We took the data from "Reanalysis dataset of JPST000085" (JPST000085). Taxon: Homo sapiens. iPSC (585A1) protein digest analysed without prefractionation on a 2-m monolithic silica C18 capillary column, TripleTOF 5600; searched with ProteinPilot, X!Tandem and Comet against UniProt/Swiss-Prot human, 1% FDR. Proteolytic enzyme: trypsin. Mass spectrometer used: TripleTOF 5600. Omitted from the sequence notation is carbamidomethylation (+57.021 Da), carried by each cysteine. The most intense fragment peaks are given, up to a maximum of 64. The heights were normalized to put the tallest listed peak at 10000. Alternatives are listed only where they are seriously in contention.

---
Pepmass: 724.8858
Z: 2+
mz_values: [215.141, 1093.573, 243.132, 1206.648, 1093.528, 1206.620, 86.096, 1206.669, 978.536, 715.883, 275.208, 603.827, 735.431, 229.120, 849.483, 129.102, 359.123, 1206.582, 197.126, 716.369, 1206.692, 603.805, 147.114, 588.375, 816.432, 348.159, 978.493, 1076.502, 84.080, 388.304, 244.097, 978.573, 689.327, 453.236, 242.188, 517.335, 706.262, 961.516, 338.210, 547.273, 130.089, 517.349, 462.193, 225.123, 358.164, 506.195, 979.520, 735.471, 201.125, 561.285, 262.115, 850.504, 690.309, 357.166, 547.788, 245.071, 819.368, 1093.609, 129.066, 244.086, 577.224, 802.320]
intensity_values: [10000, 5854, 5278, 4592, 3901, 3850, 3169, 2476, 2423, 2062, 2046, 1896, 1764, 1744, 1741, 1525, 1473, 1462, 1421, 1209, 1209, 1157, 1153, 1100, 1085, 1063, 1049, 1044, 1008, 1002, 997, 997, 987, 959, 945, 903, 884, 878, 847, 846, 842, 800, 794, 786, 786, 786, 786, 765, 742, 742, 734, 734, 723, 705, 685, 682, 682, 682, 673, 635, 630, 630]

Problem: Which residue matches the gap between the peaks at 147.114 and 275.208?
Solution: Taking the difference yields 128.094, in agreement with lysine (K), residue mass 128.095.

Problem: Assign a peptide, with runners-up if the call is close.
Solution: EIIDENFAELKK (0.99)

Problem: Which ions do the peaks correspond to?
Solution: 215.14: a2; 1093.57: y9; 243.13: b2; 1206.65: y10; 86.10: Imm-L/I; 978.54: y8; 715.88: parent-H2O^2; 275.21: y2; 603.83: y10^2; 735.43: y6; 229.12: int(ID); 849.48: y7; 129.10: y1-H2O; 359.12: int(DEN); 716.37: parent-NH3^2; 147.11: y1; 588.38: y5; 348.16: int(FAE); 84.08: Imm-K-NH3; 453.24: b4-H2O; 242.19: int(LK); 517.34: y4; 961.52: y8-NH3; 338.21: b3-H2O; 547.27: y9^2; 225.12: b2-H2O; 358.16: int(IDE); 201.13: int(ID-CO)

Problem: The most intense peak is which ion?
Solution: You are looking at a2 at m/z 215.141, which corresponds to the first 2 residues (EI), charge 1+, minus CO.

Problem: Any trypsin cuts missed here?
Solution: Yes; the enzyme missed 1, after K11.

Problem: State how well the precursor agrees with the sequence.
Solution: Expected m/z 724.8852; deviation +0.8 ppm.

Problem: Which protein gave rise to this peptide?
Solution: LINE-1 type transposase domain-containing protein 1 (L1TD1, Q5T7N2), residues 723 to 734.